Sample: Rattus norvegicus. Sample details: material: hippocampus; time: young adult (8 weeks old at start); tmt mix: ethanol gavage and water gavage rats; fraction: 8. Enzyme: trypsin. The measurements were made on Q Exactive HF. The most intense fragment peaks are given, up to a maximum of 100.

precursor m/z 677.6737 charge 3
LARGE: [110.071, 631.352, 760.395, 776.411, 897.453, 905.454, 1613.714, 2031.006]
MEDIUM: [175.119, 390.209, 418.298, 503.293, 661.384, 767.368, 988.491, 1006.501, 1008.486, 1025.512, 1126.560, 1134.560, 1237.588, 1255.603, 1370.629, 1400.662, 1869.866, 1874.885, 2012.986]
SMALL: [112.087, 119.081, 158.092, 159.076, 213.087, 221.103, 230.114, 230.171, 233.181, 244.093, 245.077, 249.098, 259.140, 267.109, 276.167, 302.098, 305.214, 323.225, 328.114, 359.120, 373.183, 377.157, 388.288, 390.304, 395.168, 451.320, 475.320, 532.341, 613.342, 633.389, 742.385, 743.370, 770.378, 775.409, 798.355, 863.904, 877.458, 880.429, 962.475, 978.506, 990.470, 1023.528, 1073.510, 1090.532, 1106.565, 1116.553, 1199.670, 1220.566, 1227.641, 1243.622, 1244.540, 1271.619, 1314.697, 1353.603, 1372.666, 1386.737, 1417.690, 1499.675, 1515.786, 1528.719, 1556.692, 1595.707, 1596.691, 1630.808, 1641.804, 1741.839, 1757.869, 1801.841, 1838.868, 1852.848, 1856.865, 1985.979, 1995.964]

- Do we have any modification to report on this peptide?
  Yes, this peptide has a TMTpro tag on the N-terminus.

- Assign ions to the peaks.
  897.453 y7
760.395 y6
2031.006 p
776.411 b5
110.071 imm(H)
631.352 y5
905.454 b6
1613.714 y14
1006.501 b7
1134.560 b8
1025.512 y8
661.384 b4
1126.560 y9
1008.486 y8-NH3
503.293 y4
1255.603 y10
418.298 b1
988.491 b7-H2O
175.119 y1
390.209 y3
1400.662 b10
1237.588 y10-H2O
1370.629 y11
532.341 b3
1528.719 b11
475.320 b2
1271.619 b9
880.429 y7-NH3
305.214 tag ion
1556.692 y13
245.077 ED internal
1596.691 y14-NH3
742.385 y6-H2O
1116.553 b8-H2O
877.458 a6
1106.565 a8
276.167 y2
249.098 HE-H2O internal
267.109 HE internal
978.506 a7
373.183 y3-NH3
633.389 a4
743.370 y6-NH3
1641.804 b12
359.120 GGED internal
158.092 y1-NH3
390.304 a1
798.355 y14-H2O^2
1372.666 a10
259.140 y2-NH3
1243.622 a9
244.093 GGE internal
1353.603 y11-NH3
613.342 y5-H2O
1499.675 y12
377.157 QHE-H2O internal
302.098 GED internal
395.168 QHE internal
230.114 TQ internal
1838.868 b14-H2O
112.087 imm(R-NH3)
1595.707 y14-H2O

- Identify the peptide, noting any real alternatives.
  (tmtpro)-LGGEDETQHEQLNTR, probability 99%

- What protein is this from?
  ADAM metallopeptidase domain 22 (Adam22, A0A8I5Y6E8), residues 57 to 71; number of other genes with the same peptide: 1.